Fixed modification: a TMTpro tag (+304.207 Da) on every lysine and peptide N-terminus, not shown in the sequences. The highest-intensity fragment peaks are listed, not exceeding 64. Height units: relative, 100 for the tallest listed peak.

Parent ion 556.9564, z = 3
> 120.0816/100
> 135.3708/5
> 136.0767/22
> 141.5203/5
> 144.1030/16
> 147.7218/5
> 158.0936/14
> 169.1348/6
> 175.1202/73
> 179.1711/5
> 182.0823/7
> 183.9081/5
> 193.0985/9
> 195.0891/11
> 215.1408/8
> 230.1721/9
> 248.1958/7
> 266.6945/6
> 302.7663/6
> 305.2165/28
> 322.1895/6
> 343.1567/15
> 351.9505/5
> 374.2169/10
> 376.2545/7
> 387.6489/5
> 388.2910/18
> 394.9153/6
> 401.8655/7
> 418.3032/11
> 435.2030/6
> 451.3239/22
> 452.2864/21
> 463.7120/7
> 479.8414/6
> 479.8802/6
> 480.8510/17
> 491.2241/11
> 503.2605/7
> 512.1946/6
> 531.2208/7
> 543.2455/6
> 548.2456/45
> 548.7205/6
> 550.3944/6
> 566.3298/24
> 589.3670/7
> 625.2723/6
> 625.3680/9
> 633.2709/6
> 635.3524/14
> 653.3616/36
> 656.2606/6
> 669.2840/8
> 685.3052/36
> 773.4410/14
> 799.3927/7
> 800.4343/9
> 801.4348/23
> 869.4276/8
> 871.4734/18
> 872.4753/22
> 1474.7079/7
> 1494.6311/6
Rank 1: FNSFAIHGSNDR, secure
Modifications: only the fixed ones | Theoretical neutral mass: 1667.8341 Da | Mass error: +8.0 ppm | Intensity explained: 55% | Protein match: UPF0462 protein C4orf33 homolog (D3Ertd751e, Q8BGN2) | Position in protein: 132-143 | Taxon: Mus musculus
Peaks accounted for: F immonium at 120.0816, y1-NH3 at 158.0936, y1 at 175.1202, internal-HG at 195.0891, whole tag at 305.2165, internal-AIH at 322.1895, y6(2+) at 343.1567, b1 at 452.2864, y4 at 491.2241, y5-NH3 at 531.2208, y5 at 548.2456, b2 at 566.3298, a3 at 625.3680, b3-H2O at 635.3524, b3 at 653.3616, y6 at 685.3052, b4 at 800.4343, y8 at 869.4276, b5 at 871.4734

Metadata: Derived from Mus musculus. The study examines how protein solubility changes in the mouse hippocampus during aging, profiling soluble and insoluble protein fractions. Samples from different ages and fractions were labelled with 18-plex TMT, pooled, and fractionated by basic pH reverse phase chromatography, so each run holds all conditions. The sample: run type: fraction series; material: hippocampus; fraction: 8. Digest: trypsin. Mass spectrometer: Orbitrap Exploris 480. Fragmentation method: HCD.